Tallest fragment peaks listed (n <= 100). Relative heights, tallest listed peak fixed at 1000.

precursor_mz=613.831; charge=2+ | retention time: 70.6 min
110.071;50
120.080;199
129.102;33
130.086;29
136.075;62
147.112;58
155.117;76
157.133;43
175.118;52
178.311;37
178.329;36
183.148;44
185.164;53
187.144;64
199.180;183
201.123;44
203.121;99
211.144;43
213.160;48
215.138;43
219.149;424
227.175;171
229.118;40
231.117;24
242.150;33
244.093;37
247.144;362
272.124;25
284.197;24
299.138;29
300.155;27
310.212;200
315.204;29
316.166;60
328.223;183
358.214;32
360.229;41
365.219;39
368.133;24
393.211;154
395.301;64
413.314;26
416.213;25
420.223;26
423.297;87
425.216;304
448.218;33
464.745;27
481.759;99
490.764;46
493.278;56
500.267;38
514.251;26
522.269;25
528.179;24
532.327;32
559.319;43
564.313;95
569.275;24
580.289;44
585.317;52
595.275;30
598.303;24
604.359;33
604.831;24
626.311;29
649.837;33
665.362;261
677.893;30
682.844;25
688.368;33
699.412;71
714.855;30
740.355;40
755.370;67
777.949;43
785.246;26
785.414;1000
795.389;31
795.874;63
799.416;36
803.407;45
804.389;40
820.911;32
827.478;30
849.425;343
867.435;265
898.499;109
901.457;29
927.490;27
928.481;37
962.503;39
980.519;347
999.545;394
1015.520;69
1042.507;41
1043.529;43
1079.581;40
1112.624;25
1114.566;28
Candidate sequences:
1. FVIW[Oxidation]TAGAFAK, 0.90
Molecular formula: C61H87N13O14 | Cleavages seen: 8 of 10 | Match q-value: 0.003
Fragment matches: 219.149: a2, 247.144: b2, 980.519: y9, 849.425: y8-H2O, 425.216: y8-H2O(2+), 867.435: y8, 665.362: y7, 120.080: Imm-F, 481.759: y9-H2O(2+), 564.313: y6, 147.112: y1, 493.278: y5, 490.764: y9(2+), 201.123: y2-NH3, 360.229: b3, 1079.581: y10, 365.219: y3, 962.503: y9-H2O, 129.102: y1-H2O, 130.086: y1-NH3, 604.831: p-H2O(2+)

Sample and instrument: The study's record names Yarrowia lipolytica and Rhodotorula toruloides. Conditions of this sample: strain: IFO0880; material: cells; method: label-free data-dependent acquisition, Orbitrap Fusion Lumos. Digestion: trypsin. Peptide fragmentation: HCD.